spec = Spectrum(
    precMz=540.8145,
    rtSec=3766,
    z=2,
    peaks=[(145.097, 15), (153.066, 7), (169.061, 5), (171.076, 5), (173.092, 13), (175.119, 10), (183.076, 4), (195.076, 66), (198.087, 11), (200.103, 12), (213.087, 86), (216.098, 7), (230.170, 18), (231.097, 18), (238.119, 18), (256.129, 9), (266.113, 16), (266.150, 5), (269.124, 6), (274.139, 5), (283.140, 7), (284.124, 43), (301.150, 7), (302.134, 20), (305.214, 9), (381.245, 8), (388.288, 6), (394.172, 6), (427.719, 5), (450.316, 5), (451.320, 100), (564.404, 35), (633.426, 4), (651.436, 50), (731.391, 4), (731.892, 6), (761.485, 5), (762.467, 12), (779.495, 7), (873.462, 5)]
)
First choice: [Acetyl]-STAQSLK[TMTpro]
Match probability: 99%
Calculated mass: 1079.6147 Da | Matched intensity: 70% | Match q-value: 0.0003 | Protein match: Acylphosphatase-2 (ACYP2, P14621) | Species: Homo sapiens | Order taken from the database: S1-T2
Peak assignments: 451.320 y1 | 213.087 b2-H2O | 651.436 y3 | 284.124 b3-H2O | 564.404 y2 | 302.134 b3 | 231.097 b2 | 145.097 internal TA-CO | 173.092 internal TA | 200.103 internal AQ | 762.467 y4-NH3 | 198.087 internal QS-H2O | 305.214 whole tag | 381.245 y4-H2O++ | 779.495 y4 | 301.150 internal TAQ | 216.098 internal QS | 283.140 internal TAQ-H2O | 761.485 y4-H2O | 274.139 a3 | 633.426 y3-H2O

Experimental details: Source organism: Homo sapiens. Proteolysis: trypsin. Instrument used: Orbitrap Exploris 480. Fragmentation used: HCD.